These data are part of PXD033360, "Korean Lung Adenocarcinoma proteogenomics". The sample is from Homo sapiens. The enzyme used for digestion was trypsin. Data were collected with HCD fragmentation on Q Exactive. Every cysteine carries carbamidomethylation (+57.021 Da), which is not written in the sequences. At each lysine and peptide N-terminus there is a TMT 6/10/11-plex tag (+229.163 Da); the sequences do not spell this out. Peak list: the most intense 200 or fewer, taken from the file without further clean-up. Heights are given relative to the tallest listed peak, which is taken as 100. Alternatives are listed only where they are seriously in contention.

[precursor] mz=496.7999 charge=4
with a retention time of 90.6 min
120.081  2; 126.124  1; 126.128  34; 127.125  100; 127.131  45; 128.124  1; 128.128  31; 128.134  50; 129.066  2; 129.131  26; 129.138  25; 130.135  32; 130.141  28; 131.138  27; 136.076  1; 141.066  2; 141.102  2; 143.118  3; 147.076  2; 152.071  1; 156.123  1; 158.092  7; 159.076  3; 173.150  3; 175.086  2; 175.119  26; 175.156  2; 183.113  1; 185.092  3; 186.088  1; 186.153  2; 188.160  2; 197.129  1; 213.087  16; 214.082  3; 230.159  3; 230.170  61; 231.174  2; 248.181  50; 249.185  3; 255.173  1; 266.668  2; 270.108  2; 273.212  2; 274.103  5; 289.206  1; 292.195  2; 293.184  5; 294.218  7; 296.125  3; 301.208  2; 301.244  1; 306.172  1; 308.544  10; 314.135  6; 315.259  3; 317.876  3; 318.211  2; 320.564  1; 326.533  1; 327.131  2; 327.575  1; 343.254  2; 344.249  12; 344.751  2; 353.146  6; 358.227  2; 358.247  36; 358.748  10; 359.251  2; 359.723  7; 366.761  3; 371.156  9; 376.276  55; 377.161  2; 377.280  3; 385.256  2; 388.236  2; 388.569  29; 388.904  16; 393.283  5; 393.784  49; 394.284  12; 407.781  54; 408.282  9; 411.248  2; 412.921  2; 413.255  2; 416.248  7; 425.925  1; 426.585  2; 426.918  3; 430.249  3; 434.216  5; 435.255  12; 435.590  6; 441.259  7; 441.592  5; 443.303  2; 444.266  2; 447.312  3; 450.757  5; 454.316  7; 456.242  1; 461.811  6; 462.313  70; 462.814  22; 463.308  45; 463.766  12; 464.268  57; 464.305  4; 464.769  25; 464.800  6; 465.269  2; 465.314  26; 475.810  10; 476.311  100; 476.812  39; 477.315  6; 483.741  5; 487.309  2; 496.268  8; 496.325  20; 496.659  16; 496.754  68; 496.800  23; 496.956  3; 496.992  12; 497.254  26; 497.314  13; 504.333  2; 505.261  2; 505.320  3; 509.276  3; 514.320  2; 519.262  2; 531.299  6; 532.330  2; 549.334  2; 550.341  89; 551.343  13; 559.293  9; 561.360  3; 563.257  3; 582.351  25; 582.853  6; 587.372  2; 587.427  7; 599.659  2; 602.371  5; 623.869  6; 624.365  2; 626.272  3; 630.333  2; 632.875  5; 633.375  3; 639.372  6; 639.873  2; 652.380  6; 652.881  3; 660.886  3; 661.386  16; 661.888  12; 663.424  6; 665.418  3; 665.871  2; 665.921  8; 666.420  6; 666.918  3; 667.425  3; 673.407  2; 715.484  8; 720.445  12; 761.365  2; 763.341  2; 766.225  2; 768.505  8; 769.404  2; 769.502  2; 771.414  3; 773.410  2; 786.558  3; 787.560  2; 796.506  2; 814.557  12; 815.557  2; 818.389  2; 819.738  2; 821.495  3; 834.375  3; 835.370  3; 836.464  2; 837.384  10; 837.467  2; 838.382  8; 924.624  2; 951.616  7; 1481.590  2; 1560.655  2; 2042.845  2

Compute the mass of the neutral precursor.
Multiplying (m/z − 1.00728) by 4 gives a neutral mass of 1983.170 Da.

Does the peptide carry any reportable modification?
No, there is none to report.

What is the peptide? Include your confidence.
KQVHPDTGISSK
Probability correct: 0.99

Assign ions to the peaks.
376.276 [y1], 463.308 [y2], 550.341 [y3], 663.424 [y4], 720.445 [y5], 821.495 [y6], 411.248 [y6++], 587.427 [b1], 294.218 [b1++], 715.484 [b2], 358.247 [b2++], 814.557 [b3], 407.781 [b3++], 951.616 [b4], 476.311 [b4++], 317.876 [b4+++], 582.351 [b6++], 388.569 [b6+++], 632.875 [b7++], 661.386 [b8++], 441.259 [b8+++], 532.330 [y3-H2O], 266.668 [y3-H2O++], 623.869 [b7-H2O++], 652.380 [b8-H2O++], 786.558 [a3], 496.800 [prec++++], 141.066 [internal TG-H2O], 159.076 [internal TG], 185.092 [internal PD-CO], 213.087 [internal PD], 274.103 [internal DTG], 296.125 [internal PDT-H2O], 314.135 [internal PDT], 371.156 [internal PDTG], 230.170 [tag ion], 126.124 [reporter], 126.128 [reporter], 127.125 [reporter], 127.131 [reporter], 128.124 [reporter], 128.128 [reporter], 128.134 [reporter], 129.131 [reporter], 129.138 [reporter], 130.135 [reporter], 130.141 [reporter], 131.138 [reporter], 231.174 [tag ion isotope], 318.211 [b4+++ isotope], 358.748 [b2++ isotope], 359.251 [b2++ 2nd isotope], 377.280 [y1 isotope], 388.904 [b6+++ isotope], 408.282 [b3++ isotope], 441.592 [b8+++ isotope], 476.812 [b4++ isotope], 477.315 [b4++ 2nd isotope], 551.343 [y3 isotope], 582.853 [b6++ isotope], 624.365 [b7-H2O++ isotope], 633.375 [b7++ isotope], 652.881 [b8-H2O++ isotope], 661.888 [b8++ isotope], 787.560 [a3 isotope], 815.557 [b3 isotope]